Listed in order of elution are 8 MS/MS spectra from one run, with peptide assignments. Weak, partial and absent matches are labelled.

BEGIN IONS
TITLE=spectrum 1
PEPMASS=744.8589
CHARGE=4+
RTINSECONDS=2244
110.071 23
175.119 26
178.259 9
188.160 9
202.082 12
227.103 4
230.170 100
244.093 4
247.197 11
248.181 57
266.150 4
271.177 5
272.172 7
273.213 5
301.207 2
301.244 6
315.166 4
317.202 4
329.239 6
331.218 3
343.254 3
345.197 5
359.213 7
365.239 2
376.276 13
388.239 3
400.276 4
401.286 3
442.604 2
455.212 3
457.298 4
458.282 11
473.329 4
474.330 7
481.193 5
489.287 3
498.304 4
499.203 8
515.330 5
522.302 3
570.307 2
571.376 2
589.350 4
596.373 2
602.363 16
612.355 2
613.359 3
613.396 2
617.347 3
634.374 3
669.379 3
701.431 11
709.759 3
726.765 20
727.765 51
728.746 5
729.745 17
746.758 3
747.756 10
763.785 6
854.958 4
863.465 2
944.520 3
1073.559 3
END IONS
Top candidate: (+229.16)-VQRPK(+229.16)EES(+79.97)S(+79.97)EDENEVSNILR [very strong]
Modified residues: a TMT 6/10/11-plex tag on the N-terminus, a TMT 6/10/11-plex tag on K5, phosphorylation on S8 and phosphorylation on S9
Stretches of unproven order: P4-E7, S8-D11, N13-E14
Peak assignments: y1 175.119, y3 401.286, y4 515.330, y5 602.363, y6 701.431, y8 944.520, y9 1073.559, b1 329.239, b2 457.298, b3 613.396, b7 3+ 442.604, y2-NH3 271.177, y4-NH3 498.304, b3-NH3 596.373, a1 301.244, cleaved tag 230.170

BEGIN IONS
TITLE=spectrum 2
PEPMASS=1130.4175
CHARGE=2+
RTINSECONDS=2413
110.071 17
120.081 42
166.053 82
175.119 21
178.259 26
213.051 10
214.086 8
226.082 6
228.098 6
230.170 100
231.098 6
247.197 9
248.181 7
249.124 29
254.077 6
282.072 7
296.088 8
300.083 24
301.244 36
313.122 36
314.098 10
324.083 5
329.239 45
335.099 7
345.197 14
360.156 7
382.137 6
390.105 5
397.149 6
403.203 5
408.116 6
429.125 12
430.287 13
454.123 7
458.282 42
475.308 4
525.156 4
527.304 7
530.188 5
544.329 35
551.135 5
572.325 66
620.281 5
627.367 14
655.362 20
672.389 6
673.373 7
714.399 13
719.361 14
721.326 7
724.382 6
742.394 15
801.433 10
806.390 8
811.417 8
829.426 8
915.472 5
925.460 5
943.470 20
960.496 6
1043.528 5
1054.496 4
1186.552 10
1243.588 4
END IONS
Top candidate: (+229.16)-VENM(+15.99)SS(+79.97)NQDGNDSDEFM(+15.99) [weak] / (+229.16)-VENM(+15.99)SSNQDGNDS(+79.97)DEFM(+15.99) [weak]
Peak assignments (best match): y1 166.053, y2 313.122, b1 329.239, b2 458.282, b3 572.325, b4 719.361, b5 806.390, y2-CH4SO 249.124, b4-CH4SO 655.362, b5-CH4SO 742.394, a1 301.244, a2 430.287, a3 544.329, immonium F 120.081, cleaved tag 230.170

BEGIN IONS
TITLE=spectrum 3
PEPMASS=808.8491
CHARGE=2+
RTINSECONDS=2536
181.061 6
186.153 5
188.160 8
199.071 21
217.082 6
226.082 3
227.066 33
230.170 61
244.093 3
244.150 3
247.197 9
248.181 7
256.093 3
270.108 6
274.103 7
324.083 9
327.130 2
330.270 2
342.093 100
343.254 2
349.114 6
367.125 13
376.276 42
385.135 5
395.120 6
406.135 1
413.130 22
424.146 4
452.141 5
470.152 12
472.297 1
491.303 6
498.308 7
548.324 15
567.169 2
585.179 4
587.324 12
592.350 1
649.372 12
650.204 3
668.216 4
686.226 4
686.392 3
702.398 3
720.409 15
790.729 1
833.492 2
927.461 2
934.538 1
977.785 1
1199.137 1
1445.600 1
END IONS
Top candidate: (+42.01)-S(+79.97)DDAGDTLATGDK(+229.16) [very strong]
Modified residues: acetylation on the N-terminus, phosphorylation on S1 and a TMT 6/10/11-plex tag on K13
Stretches of unproven order: S1-D6
Peak assignments: y1 376.276, y2 491.303, y3 548.324, y4 649.372, y5 720.409, y6 833.492, y7 934.538, y5-H2O 702.398, b2-H3PO4 227.066, b3-H3PO4 342.093, b4-H3PO4 413.130, b5-H3PO4 470.152, b6-H3PO4 585.179, b7-H3PO4 686.226, int. DT-H2O 199.071, int. DT 217.082, int. DAG 244.093, int. GDT-H2O 256.093, int. GDT 274.103, cleaved tag 230.170

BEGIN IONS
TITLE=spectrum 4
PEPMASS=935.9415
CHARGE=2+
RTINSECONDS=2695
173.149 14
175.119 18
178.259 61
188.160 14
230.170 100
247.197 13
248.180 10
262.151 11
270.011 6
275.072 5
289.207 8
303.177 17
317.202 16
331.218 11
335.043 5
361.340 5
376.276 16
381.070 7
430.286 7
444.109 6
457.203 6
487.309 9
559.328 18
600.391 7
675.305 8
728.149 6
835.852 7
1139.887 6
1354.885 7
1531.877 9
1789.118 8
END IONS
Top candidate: (+229.16)-SLGLS(+79.97)LSGGDQEDAGR [weak] / (+229.16)-SLGLSLS(+79.97)GGDQEDAGR [very weak]
Peak assignments (best match): y1 175.119, y3 303.177, y6 675.305, b1 317.202, b2 430.286, b3 487.309, b4 600.391, a1 289.207, cleaved tag 230.170

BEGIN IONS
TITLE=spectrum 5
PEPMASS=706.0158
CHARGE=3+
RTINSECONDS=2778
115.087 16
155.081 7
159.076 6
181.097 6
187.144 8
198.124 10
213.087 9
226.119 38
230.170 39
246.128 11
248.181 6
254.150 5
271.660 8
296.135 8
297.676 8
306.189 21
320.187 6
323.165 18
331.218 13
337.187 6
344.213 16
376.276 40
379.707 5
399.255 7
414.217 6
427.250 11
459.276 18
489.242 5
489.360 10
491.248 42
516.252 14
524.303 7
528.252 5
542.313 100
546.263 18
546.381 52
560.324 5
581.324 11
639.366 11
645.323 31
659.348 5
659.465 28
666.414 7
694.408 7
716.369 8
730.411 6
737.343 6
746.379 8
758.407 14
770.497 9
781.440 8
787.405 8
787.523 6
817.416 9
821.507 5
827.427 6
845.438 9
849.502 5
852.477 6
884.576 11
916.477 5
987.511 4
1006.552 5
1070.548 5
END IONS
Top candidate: (+229.16)-NM(+15.99)PGLSAATLASLGGTS(+79.97)SR [weak] / (+229.16)-NM(+15.99)PGLSAATLASLGGTSS(+79.97)R [very weak] / (+229.16)-NM(+15.99)PGLSAATLASLGGT(+79.97)SSR [very weak]
Peak assignments (best match): b1 344.213, b2 491.248, b4 645.323, b5 758.407, b6 845.438, b7 916.477, b8 987.511, y5-H3PO4 489.242, y6-H3PO4 546.263, y7-H3PO4 659.348, y8-H3PO4 746.379, y9-H3PO4 817.416, b2-CH4SO 427.250, b3-CH4SO 524.303, b4-CH4SO 581.324, b5-CH4SO 694.408, b6-CH4SO 781.440, b6-H2O 827.427, b7-CH4SO 852.477, b9-H2O 1070.548, a5 730.411, cleaved tag 230.170

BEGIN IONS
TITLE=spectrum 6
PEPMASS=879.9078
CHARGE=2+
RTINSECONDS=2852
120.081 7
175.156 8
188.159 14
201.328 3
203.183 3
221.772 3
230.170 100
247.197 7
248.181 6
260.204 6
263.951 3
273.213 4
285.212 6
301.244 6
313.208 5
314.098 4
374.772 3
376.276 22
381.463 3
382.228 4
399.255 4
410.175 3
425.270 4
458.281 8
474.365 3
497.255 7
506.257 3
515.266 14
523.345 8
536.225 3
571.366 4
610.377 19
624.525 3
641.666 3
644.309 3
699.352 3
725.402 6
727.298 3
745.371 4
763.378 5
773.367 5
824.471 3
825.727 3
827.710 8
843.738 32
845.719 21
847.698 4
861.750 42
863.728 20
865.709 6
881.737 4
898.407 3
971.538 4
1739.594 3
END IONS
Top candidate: (+229.16)-M(+15.99)S(+79.97)DEFVDSFK(+229.16) [strong]
Modified residues: a TMT 6/10/11-plex tag on the N-terminus, oxidation on M1, phosphorylation on S2 and a TMT 6/10/11-plex tag on K10
Stretches of unproven order: M1-E4
Peak assignments: y1 376.276, y2 523.345, y3 610.377, y4 725.402, y5 824.471, y6 971.538, immonium F 120.081, cleaved tag 230.170

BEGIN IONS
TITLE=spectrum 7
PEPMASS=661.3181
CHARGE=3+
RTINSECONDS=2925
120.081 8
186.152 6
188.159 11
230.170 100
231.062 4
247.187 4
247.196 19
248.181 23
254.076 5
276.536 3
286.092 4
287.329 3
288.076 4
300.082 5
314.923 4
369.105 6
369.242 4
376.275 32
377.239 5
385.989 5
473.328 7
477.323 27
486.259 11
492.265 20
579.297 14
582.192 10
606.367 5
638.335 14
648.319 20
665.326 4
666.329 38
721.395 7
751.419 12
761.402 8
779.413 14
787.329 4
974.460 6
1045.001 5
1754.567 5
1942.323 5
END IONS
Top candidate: (+229.16)-FDSSLLS(+79.97)SDDETK(+229.16) [weak] / (+229.16)-FDSSLLSS(+79.97)DDETK(+229.16) [weak]
Peak assignments (best match): y1 376.275, y2 477.323, y3 606.367, y4 721.395, b1 377.239, b2 492.265, b3 579.297, b4 666.329, b5 779.413, b4-H2O 648.319, b5-H2O 761.402, a4 638.335, a5 751.419, int. DD 231.062, immonium F 120.081, cleaved tag 230.170

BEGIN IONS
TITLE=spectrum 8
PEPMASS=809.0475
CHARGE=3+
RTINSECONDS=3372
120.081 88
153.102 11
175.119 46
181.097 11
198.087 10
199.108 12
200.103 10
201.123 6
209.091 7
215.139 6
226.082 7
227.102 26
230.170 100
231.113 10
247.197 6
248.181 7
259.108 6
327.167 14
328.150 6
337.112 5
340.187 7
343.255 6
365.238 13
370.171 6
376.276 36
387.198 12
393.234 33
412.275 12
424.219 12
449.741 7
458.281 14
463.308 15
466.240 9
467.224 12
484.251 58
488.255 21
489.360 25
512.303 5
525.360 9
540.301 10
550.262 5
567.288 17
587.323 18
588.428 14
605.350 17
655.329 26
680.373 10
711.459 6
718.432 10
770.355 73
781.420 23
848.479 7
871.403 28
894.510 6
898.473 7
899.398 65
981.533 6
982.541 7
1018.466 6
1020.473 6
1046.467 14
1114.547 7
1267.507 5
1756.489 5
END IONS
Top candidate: (+229.16)-YFDDEFTAQSITIT(+79.97)PPDR [very strong]
Modified residues: a TMT 6/10/11-plex tag on the N-terminus and phosphorylation on T14
Stretches of unproven order: T7-T14, P16-D17
Peak assignments: y1 175.119, y3 387.198, y4 484.251, b1 393.234, b2 540.301, b3 655.329, b4 770.355, b5 899.398, b6 1046.467, y3-NH3 370.171, y4-H2O 466.240, y4-NH3 467.224, y5-H3PO4 567.288, y6-H3PO4 680.373, y7-H3PO4 781.420, y8-H3PO4 894.510, y9-H3PO4 981.533, a1 365.238, a2 512.303, a5 871.403, a6 1018.466, int. AQ 200.103, int. SI 201.123, int. IT 215.139, immonium F 120.081, cleaved tag 230.170, y9-H3PO4 iso1 982.541

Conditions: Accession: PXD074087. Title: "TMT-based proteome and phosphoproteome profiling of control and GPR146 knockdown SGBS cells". Source organism: Homo sapiens. Experimental condition: strain: SGBS; material: preadipocyte cells; extract: TiO2-enriched phosphopeptides; multiplexed conditions: control and GPR146 knockdown, 3 replicates each. The enzyme used for digestion was trypsin. The mass spectrometer used was Orbitrap Fusion Lumos, with HCD as the fragmentation method.